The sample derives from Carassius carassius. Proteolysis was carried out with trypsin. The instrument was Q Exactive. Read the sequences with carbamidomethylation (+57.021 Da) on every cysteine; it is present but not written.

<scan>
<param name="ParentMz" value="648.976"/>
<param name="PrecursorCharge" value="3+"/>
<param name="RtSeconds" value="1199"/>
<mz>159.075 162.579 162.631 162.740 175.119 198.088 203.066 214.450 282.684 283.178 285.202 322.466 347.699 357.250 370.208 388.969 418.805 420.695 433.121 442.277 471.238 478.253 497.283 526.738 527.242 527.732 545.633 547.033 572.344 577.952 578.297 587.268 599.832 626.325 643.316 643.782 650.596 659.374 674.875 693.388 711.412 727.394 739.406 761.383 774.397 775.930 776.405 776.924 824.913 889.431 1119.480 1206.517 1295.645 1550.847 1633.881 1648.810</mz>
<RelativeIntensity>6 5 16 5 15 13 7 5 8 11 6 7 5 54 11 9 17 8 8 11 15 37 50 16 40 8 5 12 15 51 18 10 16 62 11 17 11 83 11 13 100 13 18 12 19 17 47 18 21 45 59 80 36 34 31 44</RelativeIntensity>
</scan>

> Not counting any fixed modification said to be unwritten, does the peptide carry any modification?
None.

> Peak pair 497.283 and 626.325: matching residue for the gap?
The gap comes to 129.042. The residue that fits is glutamate (E), residue mass 129.043.

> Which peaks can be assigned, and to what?
a6 = 711.412; y7 = 659.374; y12 = 1206.517; b5 = 626.325; y11 = 1119.480; y3 = 357.250; b4 = 497.283; y9 = 889.431; y8 = 774.397; b6 = 739.406; b11^2+ = 643.782; b8^2+ = 471.238; y6 = 572.344; b6^2+ = 370.208; internal SDDD = 433.121; internal SD = 203.066; b2 = 285.202; internal SA = 159.075

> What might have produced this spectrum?
RKPDEISDDDDSGSAPLK [very strong]

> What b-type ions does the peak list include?
b2, b4, b5, b6, b8 and b11.

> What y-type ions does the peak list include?
y3, y6, y7, y8, y9, y11 and y12.

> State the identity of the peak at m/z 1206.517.
m/z 1206.517 represents y12, namely the last 12 residues (SDDDDSGSAPLK), charge 1+.